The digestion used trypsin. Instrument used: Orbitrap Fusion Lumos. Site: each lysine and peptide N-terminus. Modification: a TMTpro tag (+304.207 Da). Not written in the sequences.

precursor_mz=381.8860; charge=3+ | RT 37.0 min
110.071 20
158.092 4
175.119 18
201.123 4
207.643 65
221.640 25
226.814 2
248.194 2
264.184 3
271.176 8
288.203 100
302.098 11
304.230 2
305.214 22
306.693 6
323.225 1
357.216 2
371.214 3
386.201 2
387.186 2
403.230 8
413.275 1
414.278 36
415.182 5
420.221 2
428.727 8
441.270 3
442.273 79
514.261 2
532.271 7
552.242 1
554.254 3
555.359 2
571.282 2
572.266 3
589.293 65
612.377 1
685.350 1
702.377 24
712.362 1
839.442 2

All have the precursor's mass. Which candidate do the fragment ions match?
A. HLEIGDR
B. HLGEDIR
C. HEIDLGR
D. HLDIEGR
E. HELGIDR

Which one? B, HLGEDIR. The counts of b and y ions that match are 6 for A, 13 for B, 4 for C, 6 for D and 6 for E.

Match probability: 99%
Matched peaks: 175.119 -> y1, 288.203 -> y2, 403.230 -> y3, 532.271 -> y4, 589.293 -> y5, 702.377 -> y6, 442.273 -> b1, 221.640 -> b1 2+, 555.359 -> b2, 612.377 -> b3, 306.693 -> b3 2+, 371.214 -> b4 2+, 428.727 -> b5 2+, 158.092 -> y1-NH3, 271.176 -> y2-NH3, 386.201 -> y3-NH3, 514.261 -> y4-H2O, 571.282 -> y5-H2O, 572.266 -> y5-NH3, 685.350 -> y6-NH3, 414.278 -> a1, 302.098 -> int. GED, 415.182 -> int. LGED, 110.071 -> immonium H, 305.214 -> cleaved tag